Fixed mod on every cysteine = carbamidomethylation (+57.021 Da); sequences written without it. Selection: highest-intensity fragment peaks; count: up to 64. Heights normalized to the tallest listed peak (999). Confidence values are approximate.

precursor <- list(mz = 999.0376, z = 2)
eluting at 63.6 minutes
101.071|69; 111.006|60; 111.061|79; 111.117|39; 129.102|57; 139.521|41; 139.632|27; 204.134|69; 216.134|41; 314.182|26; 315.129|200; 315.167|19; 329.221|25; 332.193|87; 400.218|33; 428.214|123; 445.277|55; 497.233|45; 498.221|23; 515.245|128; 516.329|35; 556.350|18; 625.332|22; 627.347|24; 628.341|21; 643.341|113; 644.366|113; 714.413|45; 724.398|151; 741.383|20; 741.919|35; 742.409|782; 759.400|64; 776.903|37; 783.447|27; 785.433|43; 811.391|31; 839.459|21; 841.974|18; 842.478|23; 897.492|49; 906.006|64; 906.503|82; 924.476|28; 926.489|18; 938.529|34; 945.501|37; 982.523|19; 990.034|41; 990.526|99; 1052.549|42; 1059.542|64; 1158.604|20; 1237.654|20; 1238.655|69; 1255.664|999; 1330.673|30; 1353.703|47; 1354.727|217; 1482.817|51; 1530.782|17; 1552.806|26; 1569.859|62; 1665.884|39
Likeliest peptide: ADQLSKVPVNSVDQALQGK
Est. probability: 0.99
Theoretical neutral mass: 1996.0589 Da
Matched intensity: 89%
Bonds covered: 15 of 18
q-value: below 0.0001
Order not shown by the fragments: A1-D2, S11-V12, G18-K19
Peaks accounted for: 101.071 is imm(Q), 129.102 is y1-H2O, 204.134 is y2, 216.134 is SK internal, 314.182 is y3-H2O, 315.129 is b3, 315.167 is y3-NH3, 329.221 is LSK internal, 332.193 is y3, 400.218 is a4, 428.214 is b4, 445.277 is y4, 497.233 is b5-H2O, 498.221 is b5-NH3, 515.245 is b5, 625.332 is b6-H2O, 627.347 is y6-NH3, 628.341 is y12(2+), 643.341 is b6, 644.366 is y6, 714.413 is a7, 724.398 is b7-H2O, 741.383 is b14(2+), 741.919 is y14(2+), 742.409 is b7, 759.400 is y7, 776.903 is b15(2+), 785.433 is y15(2+), 839.459 is b8, 841.974 is y16(2+), 842.478 is y16(2+) M+1, 897.492 is y17-NH3(2+), 906.006 is y17(2+), 906.503 is y17(2+) M+1, 938.529 is b9, 945.501 is y9, 990.034 is precursor-H2O(2+), 990.526 is precursor-NH3(2+), 1059.542 is y10, 1158.604 is y11, 1237.654 is y12-H2O, 1255.664 is y12, 1353.703 is b13, 1354.727 is y13, 1482.817 is y14, 1552.806 is b15, 1569.859 is y15, 1665.884 is b16

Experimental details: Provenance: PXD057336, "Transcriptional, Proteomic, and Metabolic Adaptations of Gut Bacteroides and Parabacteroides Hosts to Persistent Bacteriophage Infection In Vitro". Digestion protease: trypsin. Fragmentation by HCD; spectra measured on Orbitrap Exploris 480.